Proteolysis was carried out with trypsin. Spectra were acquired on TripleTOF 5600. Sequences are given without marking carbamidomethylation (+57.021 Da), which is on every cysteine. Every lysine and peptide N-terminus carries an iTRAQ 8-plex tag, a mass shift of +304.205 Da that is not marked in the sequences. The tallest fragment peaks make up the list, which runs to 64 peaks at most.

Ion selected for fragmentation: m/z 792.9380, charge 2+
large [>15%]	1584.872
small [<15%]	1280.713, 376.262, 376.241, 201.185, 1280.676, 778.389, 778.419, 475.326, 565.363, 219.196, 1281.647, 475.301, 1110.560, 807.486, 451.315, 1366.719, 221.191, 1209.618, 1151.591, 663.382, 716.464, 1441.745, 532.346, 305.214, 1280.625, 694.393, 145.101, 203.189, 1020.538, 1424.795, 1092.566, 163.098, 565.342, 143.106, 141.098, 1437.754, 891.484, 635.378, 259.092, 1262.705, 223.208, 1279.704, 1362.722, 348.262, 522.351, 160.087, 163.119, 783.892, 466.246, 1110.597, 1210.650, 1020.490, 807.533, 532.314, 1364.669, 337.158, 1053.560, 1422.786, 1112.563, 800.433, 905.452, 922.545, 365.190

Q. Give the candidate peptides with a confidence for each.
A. AVGMDLEGGK (near certain)

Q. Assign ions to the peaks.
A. 305.214 tag ion, 451.315 y1, 475.326 b2, 532.346 b3, 565.363 y3, 663.382 b4, 694.393 y4, 778.419 b5, 807.486 y5, 891.484 b6, 1020.538 b7, 1053.560 y7, 1092.566 y8-H2O, 1110.560 y8

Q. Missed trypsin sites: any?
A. Missed sites: 0.

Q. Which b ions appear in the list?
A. b2, b3, b4, b5, b6 and b7.